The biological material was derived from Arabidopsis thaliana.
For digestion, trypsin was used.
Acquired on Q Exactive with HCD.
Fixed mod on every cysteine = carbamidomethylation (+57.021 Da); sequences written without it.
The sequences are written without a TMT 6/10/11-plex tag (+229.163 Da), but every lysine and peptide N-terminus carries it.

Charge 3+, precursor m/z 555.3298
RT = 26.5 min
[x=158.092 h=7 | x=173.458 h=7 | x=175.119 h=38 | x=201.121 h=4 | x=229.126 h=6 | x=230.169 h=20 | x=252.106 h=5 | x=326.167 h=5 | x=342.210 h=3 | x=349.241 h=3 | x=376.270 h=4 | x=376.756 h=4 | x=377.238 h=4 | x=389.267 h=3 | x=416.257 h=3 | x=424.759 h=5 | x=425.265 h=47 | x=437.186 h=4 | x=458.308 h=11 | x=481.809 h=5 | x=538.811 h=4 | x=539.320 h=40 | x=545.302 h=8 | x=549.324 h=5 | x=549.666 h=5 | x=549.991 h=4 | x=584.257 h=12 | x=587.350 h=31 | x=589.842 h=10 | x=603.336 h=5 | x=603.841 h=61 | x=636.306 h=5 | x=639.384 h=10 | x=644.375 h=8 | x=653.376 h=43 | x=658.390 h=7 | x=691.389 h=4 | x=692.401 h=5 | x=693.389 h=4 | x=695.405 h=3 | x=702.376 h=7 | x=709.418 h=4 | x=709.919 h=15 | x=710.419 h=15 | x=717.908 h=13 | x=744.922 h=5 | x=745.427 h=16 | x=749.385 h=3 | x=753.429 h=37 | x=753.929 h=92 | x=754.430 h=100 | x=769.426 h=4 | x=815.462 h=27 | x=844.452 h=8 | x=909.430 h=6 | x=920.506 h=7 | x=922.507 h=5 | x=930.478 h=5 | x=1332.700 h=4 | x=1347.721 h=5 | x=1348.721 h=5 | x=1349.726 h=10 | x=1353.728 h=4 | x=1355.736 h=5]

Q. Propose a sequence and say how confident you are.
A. FKDLDEVIAR, high, 99%

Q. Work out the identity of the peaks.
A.
158.09 → y1-NH3
175.12 → y1
229.13 → y2-NH3
230.17 → tag ion
342.21 → y3-NH3
349.24 → a1
377.24 → b1
416.26 → b3-H2O^2
425.27 → b3^2
458.31 → y4
481.81 → b4^2
539.32 → b5^2
549.32 → parent-H2O^3
587.35 → y5
603.84 → b6^2
644.38 → y9^2
653.38 → b7^2
702.38 → y6
709.92 → b8^2
710.42 → b8^2 isotope
815.46 → y7

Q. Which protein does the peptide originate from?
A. Aldehyde dehydrogenase family 2 member B7, mitochondrial (ALDH2B7, Q8S528), residues 443 to 452 (other genes whose proteins hold it: 2).

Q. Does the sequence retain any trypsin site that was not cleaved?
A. 1 found, after K2.

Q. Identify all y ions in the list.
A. y1, y4, y5, y6, y7 and y9.